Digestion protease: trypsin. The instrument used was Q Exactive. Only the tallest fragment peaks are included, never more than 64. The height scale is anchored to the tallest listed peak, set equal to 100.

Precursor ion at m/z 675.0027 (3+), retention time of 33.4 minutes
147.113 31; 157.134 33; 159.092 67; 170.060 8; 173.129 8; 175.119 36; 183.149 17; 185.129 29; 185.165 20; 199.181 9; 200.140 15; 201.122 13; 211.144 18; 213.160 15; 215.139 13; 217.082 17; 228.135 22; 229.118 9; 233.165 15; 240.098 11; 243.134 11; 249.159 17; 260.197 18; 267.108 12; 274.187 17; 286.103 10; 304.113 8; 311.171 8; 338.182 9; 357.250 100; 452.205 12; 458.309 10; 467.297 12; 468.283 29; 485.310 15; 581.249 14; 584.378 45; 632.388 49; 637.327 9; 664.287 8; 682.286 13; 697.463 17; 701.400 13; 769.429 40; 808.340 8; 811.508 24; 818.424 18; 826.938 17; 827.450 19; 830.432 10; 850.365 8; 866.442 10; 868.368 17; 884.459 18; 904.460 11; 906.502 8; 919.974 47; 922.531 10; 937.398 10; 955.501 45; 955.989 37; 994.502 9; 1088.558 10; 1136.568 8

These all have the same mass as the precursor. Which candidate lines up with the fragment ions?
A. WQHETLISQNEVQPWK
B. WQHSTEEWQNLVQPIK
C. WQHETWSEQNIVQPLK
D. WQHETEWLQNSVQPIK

(C)
Matches (b and y ions) = 4 for A, 8 for B, 10 for C and 8 for D.

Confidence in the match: very high
Ion assignments: 147.11 (y1), 260.20 (y2), 357.25 (y3), 485.31 (y4), 584.38 (y5), 697.46 (y6), 811.51 (y7), 452.21 (b3), 581.25 (b4), 868.37 (b6), 467.30 (y4-H2O), 468.28 (y4-NH3), 922.53 (y8-NH3), 664.29 (b5-H2O), 850.37 (b6-H2O), 937.40 (b7-H2O), 159.09 (imm(W))